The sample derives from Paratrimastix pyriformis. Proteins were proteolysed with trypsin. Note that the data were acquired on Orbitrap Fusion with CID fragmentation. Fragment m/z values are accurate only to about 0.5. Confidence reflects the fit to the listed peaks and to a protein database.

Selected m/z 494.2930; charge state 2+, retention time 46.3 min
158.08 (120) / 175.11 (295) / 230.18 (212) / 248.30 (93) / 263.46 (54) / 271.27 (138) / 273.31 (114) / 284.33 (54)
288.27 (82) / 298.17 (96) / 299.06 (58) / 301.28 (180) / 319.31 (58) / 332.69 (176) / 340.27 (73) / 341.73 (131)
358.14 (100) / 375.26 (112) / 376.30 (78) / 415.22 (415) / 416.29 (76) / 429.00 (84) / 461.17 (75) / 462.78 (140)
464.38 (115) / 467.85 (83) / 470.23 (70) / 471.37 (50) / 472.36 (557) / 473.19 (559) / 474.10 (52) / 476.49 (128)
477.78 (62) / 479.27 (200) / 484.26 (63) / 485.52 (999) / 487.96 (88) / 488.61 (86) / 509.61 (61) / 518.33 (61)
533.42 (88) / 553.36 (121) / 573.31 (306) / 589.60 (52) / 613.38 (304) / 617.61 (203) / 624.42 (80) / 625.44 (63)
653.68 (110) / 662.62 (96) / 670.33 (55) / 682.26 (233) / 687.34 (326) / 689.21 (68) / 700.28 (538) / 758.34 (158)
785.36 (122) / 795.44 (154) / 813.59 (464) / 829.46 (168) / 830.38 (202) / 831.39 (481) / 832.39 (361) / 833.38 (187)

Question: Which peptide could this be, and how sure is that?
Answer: [+229.1629]-ANPTSLR (0.99)

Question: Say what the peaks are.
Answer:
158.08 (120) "y1-NH3" / 175.11 (295) "y1" / 230.18 (212) "n/a" / 248.30 (93) "n/a" / 263.46 (54) "n/a" / 271.27 (138) "n/a" / 273.31 (114) "n/a" / 284.33 (54) "n/a"
288.27 (82) "y2" / 298.17 (96) "n/a" / 299.06 (58) "n/a" / 301.28 (180) "b1" / 319.31 (58) "n/a" / 332.69 (176) "n/a" / 340.27 (73) "n/a" / 341.73 (131) "n/a"
358.14 (100) "n/a" / 375.26 (112) "y3" / 376.30 (78) "n/a" / 415.22 (415) "b2" / 416.29 (76) "b2 isotope" / 429.00 (84) "n/a" / 461.17 (75) "n/a" / 462.78 (140) "n/a"
464.38 (115) "n/a" / 467.85 (83) "n/a" / 470.23 (70) "n/a" / 471.37 (50) "n/a" / 472.36 (557) "n/a" / 473.19 (559) "n/a" / 474.10 (52) "n/a" / 476.49 (128) "n/a"
477.78 (62) "n/a" / 479.27 (200) "n/a" / 484.26 (63) "a3" / 485.52 (999) "precursor-H2O²⁺" / 487.96 (88) "n/a" / 488.61 (86) "n/a" / 509.61 (61) "n/a" / 518.33 (61) "n/a"
533.42 (88) "n/a" / 553.36 (121) "n/a" / 573.31 (306) "y5" / 589.60 (52) "n/a" / 613.38 (304) "b4" / 617.61 (203) "n/a" / 624.42 (80) "n/a" / 625.44 (63) "n/a"
653.68 (110) "n/a" / 662.62 (96) "n/a" / 670.33 (55) "y6-NH3" / 682.26 (233) "b5-H2O" / 687.34 (326) "y6" / 689.21 (68) "n/a" / 700.28 (538) "b5" / 758.34 (158) "n/a"
785.36 (122) "n/a" / 795.44 (154) "b6-H2O" / 813.59 (464) "b6" / 829.46 (168) "n/a" / 830.38 (202) "n/a" / 831.39 (481) "n/a" / 832.39 (361) "n/a" / 833.38 (187) "n/a"

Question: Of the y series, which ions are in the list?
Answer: y1, y2, y3, y5 and y6.